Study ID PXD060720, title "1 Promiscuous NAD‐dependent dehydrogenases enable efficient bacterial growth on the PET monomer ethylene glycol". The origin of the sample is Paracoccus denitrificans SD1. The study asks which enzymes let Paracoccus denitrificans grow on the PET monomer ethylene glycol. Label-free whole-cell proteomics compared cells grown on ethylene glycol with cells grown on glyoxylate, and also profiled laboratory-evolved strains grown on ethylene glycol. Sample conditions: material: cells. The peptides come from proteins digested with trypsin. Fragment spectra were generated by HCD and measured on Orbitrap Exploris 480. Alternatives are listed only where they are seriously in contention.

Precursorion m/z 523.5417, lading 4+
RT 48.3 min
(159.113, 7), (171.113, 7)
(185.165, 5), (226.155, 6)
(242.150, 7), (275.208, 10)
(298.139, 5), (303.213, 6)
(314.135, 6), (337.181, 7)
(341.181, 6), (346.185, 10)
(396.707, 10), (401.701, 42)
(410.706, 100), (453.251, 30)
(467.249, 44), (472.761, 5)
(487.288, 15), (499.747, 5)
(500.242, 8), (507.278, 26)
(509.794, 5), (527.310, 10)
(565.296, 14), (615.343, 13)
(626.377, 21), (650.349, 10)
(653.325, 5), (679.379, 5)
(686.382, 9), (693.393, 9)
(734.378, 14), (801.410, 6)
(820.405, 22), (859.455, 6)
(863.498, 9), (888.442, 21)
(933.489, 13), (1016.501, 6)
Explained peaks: 275.208 y2 +KK | 487.288 y4 +PD | 615.343 y6 +GA | 686.382 y7 +A | 801.410 y8 +D | 888.442 y9 +S | 1016.501 y10 +Q | 565.296 y11^2+ +L | 650.349 y13^2+ +AV | 226.155 b2 +PK | 693.393 b7 | 863.498 b9 +VA | 499.747 y10-18^2+ | 500.242 y10-17^2+ | 298.139 int. PAE | 341.181 int. PDK
Assignment: PKPAELGVAVLQSDAGAPDKK
Match probability: 0.99
Modified residues: none; Calculated monoisotopic mass: 2090.1372 Da; Error: +0.3 ppm; Bond coverage: 12 of 20; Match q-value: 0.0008; Source protein: Uncharacterized 26.9 kDa protein in nqo8 5'region (P29910); Protein positions: 30-50; Taxon: Paracoccus denitrificans; Precursor neutral mass: 2090.138 Da; Residues whose order the peaks leave open: P1-K2, P3-G7, G16-A17, P18-D19